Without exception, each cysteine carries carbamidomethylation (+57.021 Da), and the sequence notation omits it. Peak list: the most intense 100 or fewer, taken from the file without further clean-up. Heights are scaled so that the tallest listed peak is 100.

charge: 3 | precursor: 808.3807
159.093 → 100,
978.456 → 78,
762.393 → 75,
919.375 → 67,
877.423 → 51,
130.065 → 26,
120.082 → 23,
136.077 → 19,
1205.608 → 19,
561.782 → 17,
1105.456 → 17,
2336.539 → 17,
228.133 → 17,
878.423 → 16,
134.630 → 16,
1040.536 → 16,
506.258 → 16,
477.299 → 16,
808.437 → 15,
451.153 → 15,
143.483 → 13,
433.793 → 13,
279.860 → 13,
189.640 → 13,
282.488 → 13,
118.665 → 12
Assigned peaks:
159.093 imm W
228.133 NL internal
762.393 y7
877.423 y8
878.423 y8 M+1
919.375 b7
978.456 y9
1105.456 b8
1205.608 y11
What it could be: {"CDMRENLWLNLTDGSILCGR": "90%"}
Elemental formula: C100H163N31O33S3
Mass error: +0.5 ppm
Order taken from the database: C1-L7, N10-L11, G14-R20

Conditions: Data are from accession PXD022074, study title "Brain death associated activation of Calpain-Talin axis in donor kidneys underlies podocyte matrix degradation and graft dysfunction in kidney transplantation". Sampled organism(s): Homo sapiens. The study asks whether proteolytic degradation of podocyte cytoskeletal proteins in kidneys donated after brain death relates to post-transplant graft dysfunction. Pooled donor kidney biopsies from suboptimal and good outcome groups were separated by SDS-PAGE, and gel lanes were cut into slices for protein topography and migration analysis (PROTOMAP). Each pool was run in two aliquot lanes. Experimental condition: run type: fraction series; material: kidney cortex biopsy, pooled; fraction: gel slice 07. The enzyme used for digestion was trypsin. Mass spectrometer: Q Exactive HF.